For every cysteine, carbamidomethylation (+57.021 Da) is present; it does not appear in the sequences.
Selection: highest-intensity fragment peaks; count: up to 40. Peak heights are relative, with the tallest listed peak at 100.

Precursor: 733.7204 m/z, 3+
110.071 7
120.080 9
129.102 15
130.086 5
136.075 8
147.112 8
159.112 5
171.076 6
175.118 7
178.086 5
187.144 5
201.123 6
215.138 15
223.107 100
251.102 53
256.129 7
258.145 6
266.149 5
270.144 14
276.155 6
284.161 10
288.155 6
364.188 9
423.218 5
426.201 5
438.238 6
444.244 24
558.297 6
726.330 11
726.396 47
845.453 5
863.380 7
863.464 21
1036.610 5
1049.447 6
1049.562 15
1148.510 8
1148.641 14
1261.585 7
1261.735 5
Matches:
1. SYLTSVSSLIVWHPANPAEK - 90%
Formula: C101H155N25O30; Calculated monoisotopic mass: 2198.1372 Da; Error: +1.0 ppm; Backbone bonds with an ion: 5 of 19; Source protein: Microtubule-associated protein 1B (MAP1B, P46821); Residues: 464-483; Stretches of unproven order: S1-Y2, T4-N16, P17-A18
Fragment ions:
* 110.071 = immonium H
* 129.102 = y1-H2O
* 130.086 = y1-NH3
* 136.075 = immonium Y
* 147.112 = y1
* 187.144 = int(LT-CO)
* 201.123 = int(SL)
* 215.138 = int(LT)
* 223.107 = a2
* 251.102 = b2
* 258.145 = y2-H2O
* 270.144 = int(TSV-H2O)
* 276.155 = y2
* 288.155 = int(TSV)
* 364.188 = b3
* 423.218 = y8-H2O++
* 444.244 = y4

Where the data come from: Sample origin: Homo sapiens. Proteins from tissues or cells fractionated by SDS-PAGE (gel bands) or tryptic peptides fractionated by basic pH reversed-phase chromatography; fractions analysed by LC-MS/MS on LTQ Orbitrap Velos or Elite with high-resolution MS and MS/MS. Sample conditions: clinical group: histologically normal; time: adult; material: frontal cortex; extract: basic reversed-phase peptide fractionation; method: basic reversed-phase fractionation, LTQ Orbitrap Elite; fraction: 23. Fragmentation mode: HCD.